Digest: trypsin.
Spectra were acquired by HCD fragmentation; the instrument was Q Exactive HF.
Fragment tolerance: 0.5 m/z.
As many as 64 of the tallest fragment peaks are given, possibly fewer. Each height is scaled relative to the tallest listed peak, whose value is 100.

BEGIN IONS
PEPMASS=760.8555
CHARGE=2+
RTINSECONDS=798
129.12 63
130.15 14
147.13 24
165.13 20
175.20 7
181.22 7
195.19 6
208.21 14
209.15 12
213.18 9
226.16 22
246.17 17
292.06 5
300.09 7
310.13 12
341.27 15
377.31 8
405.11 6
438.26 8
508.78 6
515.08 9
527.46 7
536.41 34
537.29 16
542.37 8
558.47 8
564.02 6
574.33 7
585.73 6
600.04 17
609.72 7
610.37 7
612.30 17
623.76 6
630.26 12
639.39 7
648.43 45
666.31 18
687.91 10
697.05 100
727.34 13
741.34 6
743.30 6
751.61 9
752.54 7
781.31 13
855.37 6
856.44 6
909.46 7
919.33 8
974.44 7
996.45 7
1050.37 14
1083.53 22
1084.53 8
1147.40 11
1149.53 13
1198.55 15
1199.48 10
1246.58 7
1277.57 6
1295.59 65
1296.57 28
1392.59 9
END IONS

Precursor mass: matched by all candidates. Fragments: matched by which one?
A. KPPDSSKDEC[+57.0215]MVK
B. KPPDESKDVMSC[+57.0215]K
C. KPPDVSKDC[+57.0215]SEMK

A, which is KPPDSSKDEC[+57.0215]MVK. The counts of b and y ions that match are 21 for A, 14 for B and 14 for C.

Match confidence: almost certain
Peak assignments: y1 = 147.13, y2 = 246.17, y3 = 377.31, y4 = 537.29, y5 = 666.31, y6 = 781.31, y7 = 909.46, y8 = 996.45, y9 = 1083.53, y9^2+ = 542.37, y10 = 1198.55, y10^2+ = 600.04, y11 = 1295.59, y11^2+ = 648.43, y12 = 1392.59, y12^2+ = 697.05, b2 = 226.16, b4 = 438.26, b6 = 612.30, b8 = 855.37, y1-H2O = 129.12, y11-H2O = 1277.57, y11-H2O^2+ = 639.39, b2-H2O = 208.21, b12^2+ or y12-H2O^2+ = 687.91, y9 isotope = 1084.53, y10 isotope = 1199.48, y11 isotope = 1296.57